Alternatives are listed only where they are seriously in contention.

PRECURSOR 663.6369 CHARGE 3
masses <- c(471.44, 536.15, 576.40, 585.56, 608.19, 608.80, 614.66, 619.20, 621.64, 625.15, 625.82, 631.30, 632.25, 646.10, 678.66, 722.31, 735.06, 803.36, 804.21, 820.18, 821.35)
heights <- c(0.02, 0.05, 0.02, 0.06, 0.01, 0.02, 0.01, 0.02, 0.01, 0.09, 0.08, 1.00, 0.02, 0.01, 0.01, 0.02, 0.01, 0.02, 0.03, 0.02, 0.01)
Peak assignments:
m/z 471.44: y8^2
m/z 585.56: y10^2
m/z 722.31: b7-H3PO4
m/z 631.30: parent-H3PO4^3
Top hit: S(+79.97)SEHLADLDHEISQVTK [0.50]; SS(+79.97)EHLADLDHEISQVTK [0.45]

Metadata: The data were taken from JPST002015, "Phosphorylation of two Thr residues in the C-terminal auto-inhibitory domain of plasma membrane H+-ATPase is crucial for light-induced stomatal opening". Sample origin: Arabidopsis thaliana. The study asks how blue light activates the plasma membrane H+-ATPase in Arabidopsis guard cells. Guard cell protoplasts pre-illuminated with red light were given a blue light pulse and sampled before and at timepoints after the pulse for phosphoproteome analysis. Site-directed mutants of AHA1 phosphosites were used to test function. Sample details: material: guard cell protoplasts; extract: phosphopeptides (HAMMOC enrichment). Protein cleavage by trypsin. MS/MS acquired on LTQ Orbitrap. The fragment scans are low resolution (about ±0.5 m/z).